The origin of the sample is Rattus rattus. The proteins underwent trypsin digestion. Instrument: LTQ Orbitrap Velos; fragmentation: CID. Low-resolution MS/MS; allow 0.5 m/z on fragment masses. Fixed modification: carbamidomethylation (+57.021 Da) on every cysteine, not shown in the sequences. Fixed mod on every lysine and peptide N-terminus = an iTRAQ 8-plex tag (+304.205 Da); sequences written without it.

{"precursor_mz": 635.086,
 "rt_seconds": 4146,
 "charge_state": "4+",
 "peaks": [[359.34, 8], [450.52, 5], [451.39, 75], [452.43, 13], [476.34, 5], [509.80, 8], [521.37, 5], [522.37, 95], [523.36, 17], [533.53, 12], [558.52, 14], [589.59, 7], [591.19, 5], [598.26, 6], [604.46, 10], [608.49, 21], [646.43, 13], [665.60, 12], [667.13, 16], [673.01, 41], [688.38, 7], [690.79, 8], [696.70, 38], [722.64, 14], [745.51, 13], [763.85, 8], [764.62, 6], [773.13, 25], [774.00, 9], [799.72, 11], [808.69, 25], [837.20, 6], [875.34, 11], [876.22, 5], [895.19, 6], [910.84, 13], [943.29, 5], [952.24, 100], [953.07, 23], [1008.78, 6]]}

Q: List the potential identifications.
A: {"VEVFEHAVNNTAGDDLAK": "strong, 90%"}

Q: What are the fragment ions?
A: 451.39 (y(1)); 452.43 (y(1) isotope); 522.37 (y(2)); 533.53 (b(2)); 604.46 (a(3)); 608.49 (b(8)(2+)); 665.60 (b(9)(2+)); 722.64 (b(10)(2+)); 773.13 (b(11)(2+)); 799.72 (b(12)-H2O(2+)); 808.69 (b(12)(2+)); 837.20 (b(13)(2+)); 952.24 (b(15)(2+)); 1008.78 (b(16)(2+))

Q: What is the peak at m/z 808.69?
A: m/z: 808.69 | Ion: b(12)(2+) | Description: the first 12 residues (VEVFEHAVNNTA), charge 2+